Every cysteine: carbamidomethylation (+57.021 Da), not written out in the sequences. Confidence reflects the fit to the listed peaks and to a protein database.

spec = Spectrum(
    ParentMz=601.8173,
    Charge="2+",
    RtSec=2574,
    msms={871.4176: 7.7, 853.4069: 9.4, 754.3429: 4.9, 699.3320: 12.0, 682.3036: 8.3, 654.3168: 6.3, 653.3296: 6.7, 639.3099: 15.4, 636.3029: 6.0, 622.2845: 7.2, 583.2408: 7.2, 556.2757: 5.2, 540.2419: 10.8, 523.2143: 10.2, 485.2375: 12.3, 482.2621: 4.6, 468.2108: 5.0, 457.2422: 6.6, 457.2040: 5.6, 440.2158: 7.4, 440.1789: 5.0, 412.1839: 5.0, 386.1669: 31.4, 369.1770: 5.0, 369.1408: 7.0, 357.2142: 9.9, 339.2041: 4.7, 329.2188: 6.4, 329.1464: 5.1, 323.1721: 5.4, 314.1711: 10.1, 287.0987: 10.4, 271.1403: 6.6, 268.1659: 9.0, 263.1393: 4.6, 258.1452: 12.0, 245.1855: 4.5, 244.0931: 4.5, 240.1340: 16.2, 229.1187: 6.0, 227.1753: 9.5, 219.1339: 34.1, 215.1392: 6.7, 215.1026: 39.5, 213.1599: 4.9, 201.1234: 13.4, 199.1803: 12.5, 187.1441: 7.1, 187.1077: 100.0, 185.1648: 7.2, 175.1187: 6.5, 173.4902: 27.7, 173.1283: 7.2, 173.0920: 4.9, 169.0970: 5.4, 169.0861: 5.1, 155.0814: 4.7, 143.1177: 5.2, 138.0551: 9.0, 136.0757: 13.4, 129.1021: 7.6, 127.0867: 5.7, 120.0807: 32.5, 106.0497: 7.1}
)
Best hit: DVVGNDVATILS [99%]
Mods: none; Monoisotopic mass: 1201.6190 Da; Intensity explained: 46%; Bonds covered: 7 of 11; Protein's organism: Homo sapiens; Precursor neutral mass: 1201.620 Da
Peak annotations: 106.05 = y1; 187.11 = a2; 201.12 = y2-H2O; 215.10 = b2; 219.13 = y2; 271.14 = internal VGN; 287.10 = internal GND; 314.17 = b3; 329.15 = internal NDV; 386.17 = internal VGND; 457.24 = a5; 468.21 = b5-NH3; 485.24 = b5; 583.24 = b6-NH3; 682.30 = b7-NH3; 699.33 = b7; 853.41 = b9-H2O; 871.42 = b9

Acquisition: Species: Homo sapiens. Experimental condition: strain: SH-SY5Y; material: conditioned culture medium (secretome); genotype: wild type; medium: serum-free RPMI. Protease: trypsin. The fragmentation method was HCD, and the measurements were made on Orbitrap Fusion.